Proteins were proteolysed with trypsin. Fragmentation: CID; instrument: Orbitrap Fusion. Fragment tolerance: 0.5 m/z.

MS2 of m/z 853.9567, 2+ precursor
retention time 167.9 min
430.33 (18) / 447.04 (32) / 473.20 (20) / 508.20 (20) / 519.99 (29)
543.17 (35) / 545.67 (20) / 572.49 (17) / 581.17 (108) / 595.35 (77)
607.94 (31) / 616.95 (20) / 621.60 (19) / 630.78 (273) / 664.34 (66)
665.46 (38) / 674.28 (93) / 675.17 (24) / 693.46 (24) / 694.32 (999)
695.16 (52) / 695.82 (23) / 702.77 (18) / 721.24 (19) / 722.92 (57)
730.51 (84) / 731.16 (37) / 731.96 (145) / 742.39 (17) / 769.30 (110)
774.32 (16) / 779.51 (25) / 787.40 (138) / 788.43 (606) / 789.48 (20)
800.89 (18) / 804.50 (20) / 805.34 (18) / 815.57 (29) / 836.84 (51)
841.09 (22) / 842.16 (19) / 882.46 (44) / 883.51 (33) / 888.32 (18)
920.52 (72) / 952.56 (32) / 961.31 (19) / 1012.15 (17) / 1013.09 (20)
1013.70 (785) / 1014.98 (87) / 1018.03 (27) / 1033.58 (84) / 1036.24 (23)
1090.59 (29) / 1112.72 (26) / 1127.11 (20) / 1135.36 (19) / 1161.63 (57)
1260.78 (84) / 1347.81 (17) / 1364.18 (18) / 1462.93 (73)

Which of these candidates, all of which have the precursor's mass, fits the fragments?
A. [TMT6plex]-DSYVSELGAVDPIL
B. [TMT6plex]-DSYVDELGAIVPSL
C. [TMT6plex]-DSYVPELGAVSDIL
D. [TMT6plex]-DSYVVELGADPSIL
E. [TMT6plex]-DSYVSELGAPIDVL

C; [TMT6plex]-DSYVPELGAVSDIL. The counts of b and y ions that match are 5 for A, 5 for B, 15 for C, 5 for D and 4 for E.

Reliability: 0.99
Matched peaks:
ion	m/z
b3	595.35
y7	674.28
y7+i	675.17
b4	694.32
b4+i	695.16
y8-H2O	769.30
y8	787.40
b6	920.52
y10	1013.70
b7	1033.58
b8	1090.59
y11	1112.72
b9	1161.63
b10	1260.78
b12	1462.93